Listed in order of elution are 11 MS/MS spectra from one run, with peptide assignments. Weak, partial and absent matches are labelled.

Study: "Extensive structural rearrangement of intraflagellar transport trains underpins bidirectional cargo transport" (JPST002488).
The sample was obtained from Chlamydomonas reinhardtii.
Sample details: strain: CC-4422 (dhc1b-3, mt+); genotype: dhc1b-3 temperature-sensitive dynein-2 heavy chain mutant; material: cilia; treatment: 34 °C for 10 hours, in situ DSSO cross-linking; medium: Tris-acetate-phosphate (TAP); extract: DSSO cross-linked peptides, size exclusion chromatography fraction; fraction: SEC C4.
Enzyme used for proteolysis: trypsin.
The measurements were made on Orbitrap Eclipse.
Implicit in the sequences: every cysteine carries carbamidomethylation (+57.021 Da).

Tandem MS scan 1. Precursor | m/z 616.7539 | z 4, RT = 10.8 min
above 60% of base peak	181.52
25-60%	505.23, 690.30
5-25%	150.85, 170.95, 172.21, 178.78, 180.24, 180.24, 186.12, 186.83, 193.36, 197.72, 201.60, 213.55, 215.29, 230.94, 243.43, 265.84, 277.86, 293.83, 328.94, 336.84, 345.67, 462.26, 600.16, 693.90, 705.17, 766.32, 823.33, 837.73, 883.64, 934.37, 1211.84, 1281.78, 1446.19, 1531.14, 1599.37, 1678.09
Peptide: GKNDGEEGDKEGGEQDEGQGGEDK
Assignment confidence: 60%
Other possibilities: none of these - 40%
Neutral mass: 2462.986 Da
Matched peaks: 505.23 y5 | 690.30 y7 | 934.37 y9 | 186.12 b2 | 823.33 b16^2+

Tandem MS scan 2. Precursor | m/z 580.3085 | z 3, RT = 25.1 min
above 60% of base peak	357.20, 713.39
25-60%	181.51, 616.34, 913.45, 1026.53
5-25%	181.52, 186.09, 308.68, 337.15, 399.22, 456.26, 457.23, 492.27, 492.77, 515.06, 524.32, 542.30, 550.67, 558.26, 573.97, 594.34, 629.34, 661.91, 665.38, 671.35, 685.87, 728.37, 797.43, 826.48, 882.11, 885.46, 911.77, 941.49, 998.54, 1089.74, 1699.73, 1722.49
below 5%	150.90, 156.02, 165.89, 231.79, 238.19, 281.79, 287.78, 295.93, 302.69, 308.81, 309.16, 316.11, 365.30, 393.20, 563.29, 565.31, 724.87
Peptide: RGLESAGGGQLPPVTSGR
Assignment confidence: 90%
Calculated monoisotopic mass: 1737.9122 Da
Precursor mass error: -4.9 ppm
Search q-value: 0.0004
Neutral mass: 1737.904 Da
Matched peaks: 616.34 y6 | 308.68 y6^2+ | 713.39 y7 | 357.20 y7^2+ | 826.48 y8 | 456.26 b4 | 671.35 b7 | 728.37 b8 | 393.20 b9^2+ | 913.45 b10 | 457.23 b10^2+ | 1026.53 b11 | 885.46 a10 | 998.54 a11 | 186.09 int(GQ)
Likely interfering peptide: VHVLSGAYNPASPAAQR/3 at m/z 579.97, with 542.30 y5 | 629.34 y6 | 797.43 y8 | 941.49 b9

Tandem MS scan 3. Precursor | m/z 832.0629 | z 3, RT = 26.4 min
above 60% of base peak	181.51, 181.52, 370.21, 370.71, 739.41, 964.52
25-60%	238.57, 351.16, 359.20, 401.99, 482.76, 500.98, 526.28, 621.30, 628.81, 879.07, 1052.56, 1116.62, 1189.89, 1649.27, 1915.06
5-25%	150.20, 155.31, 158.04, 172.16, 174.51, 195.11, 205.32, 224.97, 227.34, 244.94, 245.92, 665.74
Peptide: QQTTGPNGM(ox)QQQQSPQPPSVSPR
Assignment confidence: 60%
Other possibilities: none of these - 40%
Neutral mass: 2493.167 Da
Matched peaks: 359.20 y3 | 739.41 y7 | 370.21 y7^2+ | 964.52 y9 | 482.76 y9^2+ | 526.28 y10^2+

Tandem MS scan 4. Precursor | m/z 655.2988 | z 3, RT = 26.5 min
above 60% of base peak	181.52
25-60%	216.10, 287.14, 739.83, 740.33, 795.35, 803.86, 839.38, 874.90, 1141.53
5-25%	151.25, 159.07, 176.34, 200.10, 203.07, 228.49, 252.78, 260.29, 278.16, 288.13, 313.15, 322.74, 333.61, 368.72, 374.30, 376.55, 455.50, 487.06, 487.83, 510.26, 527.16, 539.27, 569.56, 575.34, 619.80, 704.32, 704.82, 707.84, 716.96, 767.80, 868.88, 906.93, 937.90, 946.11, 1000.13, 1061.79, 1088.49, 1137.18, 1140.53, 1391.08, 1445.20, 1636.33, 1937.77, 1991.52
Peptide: TNAAQAEGNVHDM(ox)VAYEK
Assignment confidence: 90%
Calculated monoisotopic mass: 1962.8742 Da
Precursor mass error: +0.2 ppm
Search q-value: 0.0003
Neutral mass: 1962.875 Da
Matched peaks: 510.26 y4 | 704.32 y12^2+ | 739.83 y13^2+ | 803.86 y14^2+ | 839.38 y15^2+ | 874.90 y16^2+ | 216.10 b2 | 287.14 b3 | 707.84 y13-CH4SO^2+ | 795.35 y14-NH3^2+ | 704.82 y12^2+ isotope | 740.33 y13^2+ isotope

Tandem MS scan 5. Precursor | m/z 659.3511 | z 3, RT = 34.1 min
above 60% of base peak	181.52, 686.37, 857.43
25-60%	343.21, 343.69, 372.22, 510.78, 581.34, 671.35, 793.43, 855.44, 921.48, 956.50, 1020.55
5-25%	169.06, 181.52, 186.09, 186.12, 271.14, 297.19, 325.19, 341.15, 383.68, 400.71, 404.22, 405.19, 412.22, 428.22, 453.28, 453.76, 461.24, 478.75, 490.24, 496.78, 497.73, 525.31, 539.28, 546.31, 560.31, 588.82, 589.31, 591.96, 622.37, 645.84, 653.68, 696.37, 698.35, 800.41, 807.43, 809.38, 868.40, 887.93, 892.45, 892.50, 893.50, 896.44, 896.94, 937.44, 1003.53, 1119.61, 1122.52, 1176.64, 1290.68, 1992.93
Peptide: GGPLKQPENVVGNPVM(ox)PAR
Assignment confidence: 99%
Calculated monoisotopic mass: 1975.0309 Da
Precursor mass error: +0.3 ppm
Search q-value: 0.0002
Neutral mass: 1975.031 Da
Matched peaks: 343.21 y3 | 490.24 y4 | 589.31 y5 | 686.37 y6 | 343.69 y6^2+ | 800.41 y7 | 400.71 y7^2+ | 857.43 y8 | 956.50 y9 | 478.75 y9^2+ | 698.35 y13^2+ | 325.19 b4 | 453.28 b5 | 581.34 b6 | 807.43 b8 | 404.22 b8^2+ | 921.48 b9 | 461.24 b9^2+ | 1020.55 b10 | 510.78 b10^2+ | 1119.61 b11 | 560.31 b11^2+ | 1176.64 b12 | 588.82 b12^2+ | 1290.68 b13 | 645.84 b13^2+ | 525.31 y5-CH4SO | 622.37 y6-CH4SO | 793.43 y8-CH4SO | 892.50 y9-CH4SO | 1003.53 b10-NH3 | 892.45 b18-H2O^2+ | 297.19 a4 | 653.68 parent-NH3^3+ | 271.14 int(VGN) | 341.15 int(PEN) | 539.28 int(PENVV)
Likely interfering peptide: GQPGDGSGPLQQPSPAMPGAK/3 at m/z 659.65, with 186.09 b2 | 372.22 y4 | 671.35 y7 | 855.44 y9 | 1122.52 b12

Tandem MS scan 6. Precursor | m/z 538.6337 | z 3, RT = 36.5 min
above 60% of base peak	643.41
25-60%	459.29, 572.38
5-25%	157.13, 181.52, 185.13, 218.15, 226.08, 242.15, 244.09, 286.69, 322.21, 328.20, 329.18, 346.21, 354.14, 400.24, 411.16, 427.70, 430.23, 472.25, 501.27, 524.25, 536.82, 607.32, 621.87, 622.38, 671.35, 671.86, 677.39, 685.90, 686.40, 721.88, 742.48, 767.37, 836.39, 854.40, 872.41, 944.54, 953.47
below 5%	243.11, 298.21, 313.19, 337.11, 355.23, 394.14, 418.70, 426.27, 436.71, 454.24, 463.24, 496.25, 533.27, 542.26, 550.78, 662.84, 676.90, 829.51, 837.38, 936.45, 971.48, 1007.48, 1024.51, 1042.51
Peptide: ENQGLKDSVALLQAK
Assignment confidence: 99%
Calculated monoisotopic mass: 1612.8784 Da
Precursor mass error: +0.5 ppm
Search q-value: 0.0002
Neutral mass: 1612.879 Da
Matched peaks: 218.15 y2 | 346.21 y3 | 459.29 y4 | 572.38 y5 | 286.69 y5^2+ | 643.41 y6 | 322.21 y6^2+ | 742.48 y7 | 829.51 y8 | 944.54 y9 | 536.82 y10^2+ | 621.87 y12^2+ | 685.90 y13^2+ | 244.09 b2 | 542.26 b5 | 872.41 b8 | 436.71 b8^2+ | 971.48 b9 | 1042.51 b10 | 328.20 y3-H2O | 329.18 y3-NH3 | 676.90 y13-H2O^2+ | 677.39 y13-NH3^2+ | 226.08 b2-H2O | 354.14 b3-H2O | 411.16 b4-H2O | 524.25 b5-H2O | 767.37 b7-H2O | 854.40 b8-H2O | 427.70 b8-H2O^2+ | 953.47 b9-H2O | 1024.51 b10-H2O | 157.13 int(AL-CO) | 185.13 int(AL) | 242.15 int(LQ) | 243.11 int(NQ) | 298.21 int(ALL) | 313.19 int(LQA) | 355.23 int(LLQ) | 426.27 int(ALLQ) | 430.23 int(KDSV) | 622.38 y12^2+ isotope | 686.40 y13^2+ isotope

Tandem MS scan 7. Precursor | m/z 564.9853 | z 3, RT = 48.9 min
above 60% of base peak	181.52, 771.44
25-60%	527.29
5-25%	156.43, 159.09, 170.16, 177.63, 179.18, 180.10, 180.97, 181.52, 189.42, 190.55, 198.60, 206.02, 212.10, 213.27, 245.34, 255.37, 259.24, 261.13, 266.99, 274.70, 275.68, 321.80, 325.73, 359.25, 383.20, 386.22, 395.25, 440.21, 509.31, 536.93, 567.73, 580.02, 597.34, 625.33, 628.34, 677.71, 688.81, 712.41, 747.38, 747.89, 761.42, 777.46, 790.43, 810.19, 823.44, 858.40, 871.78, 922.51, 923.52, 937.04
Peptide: IPALNWQVPNVEGKK
Assignment confidence: 90%
Calculated monoisotopic mass: 1691.9359 Da
Precursor mass error: -1.1 ppm
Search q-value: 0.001
Neutral mass: 1691.934 Da
Matched peaks: 771.44 y7 | 386.22 y7^2+ | 790.43 y14^2+ | 527.29 y14^3+ | 509.31 b5 | 823.44 b7 | 922.51 b8 | 440.21 int(PNVE) | 625.33 int(PNVEGK) | 159.09 imm. W | 923.52 b8 isotope

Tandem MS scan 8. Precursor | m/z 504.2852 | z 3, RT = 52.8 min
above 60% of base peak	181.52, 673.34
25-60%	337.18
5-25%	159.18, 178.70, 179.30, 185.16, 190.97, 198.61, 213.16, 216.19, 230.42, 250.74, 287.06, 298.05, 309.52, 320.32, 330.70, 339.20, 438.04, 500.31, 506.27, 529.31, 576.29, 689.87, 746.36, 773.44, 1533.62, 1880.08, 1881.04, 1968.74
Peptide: LVSLSPQLPAAMQR
Assignment confidence: 90%
Calculated monoisotopic mass: 1509.8337 Da
Precursor mass error: +0.0 ppm
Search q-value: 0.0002
Neutral mass: 1509.834 Da
Matched peaks: 576.29 y5 | 673.34 y6 | 337.18 y6^2+ | 506.27 y9^2+ | 213.16 b2 | 500.31 b5 | 185.16 a2 | 339.20 int(PQL)

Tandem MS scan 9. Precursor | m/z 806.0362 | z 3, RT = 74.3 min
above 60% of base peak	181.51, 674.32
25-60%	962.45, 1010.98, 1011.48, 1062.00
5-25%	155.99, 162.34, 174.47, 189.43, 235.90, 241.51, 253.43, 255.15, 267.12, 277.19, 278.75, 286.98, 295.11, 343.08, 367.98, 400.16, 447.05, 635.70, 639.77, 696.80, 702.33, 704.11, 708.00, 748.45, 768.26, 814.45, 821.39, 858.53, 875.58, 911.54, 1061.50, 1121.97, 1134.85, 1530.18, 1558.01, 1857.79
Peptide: YMTPPADSPFMREFEEELAR
Assignment confidence: 60%
Other possibilities: none of these - 40%
Neutral mass: 2415.087 Da
Matched peaks: 962.45 y16^2+ | 1010.98 y17^2+ | 674.32 y17^3+ | 1061.50 y18^2+ | 708.00 y18^3+ | 295.11 b2 | 267.12 a2 | 1011.48 y17^2+ isotope | 1062.00 y18^2+ isotope

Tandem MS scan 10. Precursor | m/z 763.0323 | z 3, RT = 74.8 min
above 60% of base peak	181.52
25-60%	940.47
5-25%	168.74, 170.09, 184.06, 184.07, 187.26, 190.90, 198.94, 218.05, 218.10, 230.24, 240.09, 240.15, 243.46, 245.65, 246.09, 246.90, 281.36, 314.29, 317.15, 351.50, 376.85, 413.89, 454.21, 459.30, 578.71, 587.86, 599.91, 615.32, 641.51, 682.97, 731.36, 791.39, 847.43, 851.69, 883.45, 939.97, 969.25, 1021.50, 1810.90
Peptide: NMYNAIMQCTLNSLQAMKR
Assignment confidence: 60%
Other possibilities: none of these - 40%
Neutral mass: 2286.075 Da
Matched peaks: 847.43 y14^2+ | 939.97 y16^2+ | 1021.50 y17^2+ | 246.09 b2 | 218.10 a2 | 940.47 y16^2+ isotope

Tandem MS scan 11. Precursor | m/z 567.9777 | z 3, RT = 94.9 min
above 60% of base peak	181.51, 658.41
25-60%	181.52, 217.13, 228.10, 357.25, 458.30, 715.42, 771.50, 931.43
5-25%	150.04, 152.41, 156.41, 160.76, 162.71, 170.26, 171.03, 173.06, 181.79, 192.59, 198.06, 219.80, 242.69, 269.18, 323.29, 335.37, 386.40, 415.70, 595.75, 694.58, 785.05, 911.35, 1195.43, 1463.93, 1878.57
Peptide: DGTPFWNLLTVTPIK
Assignment confidence: 90%
Calculated monoisotopic mass: 1700.9138 Da
Precursor mass error: -1.5 ppm
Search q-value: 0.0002
Neutral mass: 1700.911 Da
Matched peaks: 357.25 y3 | 458.30 y4 | 658.41 y6 | 771.50 y7 | 173.06 b2 | 931.43 b8